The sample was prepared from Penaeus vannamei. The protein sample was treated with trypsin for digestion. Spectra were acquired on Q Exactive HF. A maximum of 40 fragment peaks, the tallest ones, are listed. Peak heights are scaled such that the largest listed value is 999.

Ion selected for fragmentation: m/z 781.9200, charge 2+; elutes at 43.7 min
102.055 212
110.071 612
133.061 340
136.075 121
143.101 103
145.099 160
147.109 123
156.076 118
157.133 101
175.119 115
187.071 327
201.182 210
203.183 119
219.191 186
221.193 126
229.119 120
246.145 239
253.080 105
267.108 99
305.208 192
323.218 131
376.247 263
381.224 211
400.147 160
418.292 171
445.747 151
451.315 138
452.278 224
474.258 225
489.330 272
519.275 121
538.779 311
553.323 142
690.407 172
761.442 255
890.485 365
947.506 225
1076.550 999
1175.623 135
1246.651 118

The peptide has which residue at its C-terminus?
The residue is asparagine (N).

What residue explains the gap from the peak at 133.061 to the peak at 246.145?
The residue matching the gap of 113.084 is leucine or isoleucine (L/I), residue mass 113.084.

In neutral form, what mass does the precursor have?
A neutral mass of 1561.825 Da follows from (m/z − 1.00728) × 2.

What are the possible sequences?
(+304.21)-ALSNAEGEVAALN (confidence 99%)

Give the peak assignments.
102.055 → immonium E
133.061 → y1
187.071 → internal EG
229.119 → y2-17
246.145 → y2
376.247 → b1
489.330 → b2
690.407 → b4
761.442 → b5
890.485 → b6
947.506 → b7
1076.550 → b8
1175.623 → b9
1246.651 → b10

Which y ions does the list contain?
y1 and y2.